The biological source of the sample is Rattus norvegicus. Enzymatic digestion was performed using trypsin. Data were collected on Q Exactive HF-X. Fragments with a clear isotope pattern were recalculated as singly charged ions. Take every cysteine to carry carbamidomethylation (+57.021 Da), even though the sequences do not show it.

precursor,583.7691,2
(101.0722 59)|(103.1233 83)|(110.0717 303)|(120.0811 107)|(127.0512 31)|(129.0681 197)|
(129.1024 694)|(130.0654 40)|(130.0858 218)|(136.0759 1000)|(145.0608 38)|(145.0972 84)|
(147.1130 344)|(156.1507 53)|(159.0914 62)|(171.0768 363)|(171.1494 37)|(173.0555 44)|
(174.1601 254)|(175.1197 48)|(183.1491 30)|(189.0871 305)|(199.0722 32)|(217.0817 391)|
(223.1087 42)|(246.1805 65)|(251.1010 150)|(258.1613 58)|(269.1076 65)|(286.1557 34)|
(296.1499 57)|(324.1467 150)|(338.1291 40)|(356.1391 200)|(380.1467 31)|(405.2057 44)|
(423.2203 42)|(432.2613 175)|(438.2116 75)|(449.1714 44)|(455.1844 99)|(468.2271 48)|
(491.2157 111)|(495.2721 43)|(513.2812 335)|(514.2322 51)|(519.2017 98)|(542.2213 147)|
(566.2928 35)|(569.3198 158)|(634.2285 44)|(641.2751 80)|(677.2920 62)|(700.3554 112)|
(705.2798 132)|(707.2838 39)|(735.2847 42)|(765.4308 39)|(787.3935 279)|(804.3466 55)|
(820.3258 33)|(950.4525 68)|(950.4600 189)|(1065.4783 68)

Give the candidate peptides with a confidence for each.
TDYAM(+15.99)HWVK, very high

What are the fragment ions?
147.11 y1, 246.18 y2, 432.26 y3, 569.32 y4, 787.39 y6, 950.45 y7, 1065.48 y8, 217.08 b2, 380.15 b3, 735.28 b6, 129.10 y1-H2O, 130.09 y1-NH3, 199.07 b2-H2O, 189.09 a2, 707.28 a6, 258.16 internal WV-CO, 286.16 internal WV, 296.15 internal HW-CO, 324.15 internal HW, 356.14 internal AM(+15.99)H, 519.20 internal YAM(+15.99)H, 542.22 internal AM(+15.99)HW, 110.07 immonium H, 136.08 immonium Y, 159.09 immonium W

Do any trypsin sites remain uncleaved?
Missed cleavages: none.

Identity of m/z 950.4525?
The m/z 950.4525 peak is y7, meaning the last 7 residues (YAMHWVK), charge 1+.

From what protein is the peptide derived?
Ig-like domain-containing protein (ENSRNOG00000062657, A0A8I6G1P7), residues 65 to 73 (shared; other genes: 3).

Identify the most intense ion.
Ion immonium Y is the peak at m/z 136.0759: the immonium ion of tyrosine.